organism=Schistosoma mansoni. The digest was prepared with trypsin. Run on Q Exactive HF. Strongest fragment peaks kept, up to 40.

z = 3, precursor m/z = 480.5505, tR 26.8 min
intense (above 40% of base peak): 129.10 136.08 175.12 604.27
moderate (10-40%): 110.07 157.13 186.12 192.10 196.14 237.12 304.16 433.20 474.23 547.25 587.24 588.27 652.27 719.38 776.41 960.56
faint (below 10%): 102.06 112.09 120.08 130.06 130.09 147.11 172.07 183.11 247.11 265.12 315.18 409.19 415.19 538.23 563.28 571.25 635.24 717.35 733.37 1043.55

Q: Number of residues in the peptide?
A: A total of 13 residues.

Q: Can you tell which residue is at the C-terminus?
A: R (arginine).

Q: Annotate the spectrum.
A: y1 +R at 175.12, y2 +E at 304.16, y3 +E at 433.20, y4 +N at 547.25, y5 +G at 604.27, y6 +L at 717.35, b2 +YT at 265.12, y3-H2O at 415.19, y5-NH3 at 587.24, b2-H2O at 247.11, a2 at 237.12, internal GN at 172.07, immonium E at 102.06, immonium R-NH3 at 112.09, immonium Y at 136.08

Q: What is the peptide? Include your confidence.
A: YTEASGNLGNEER (confidence 99%)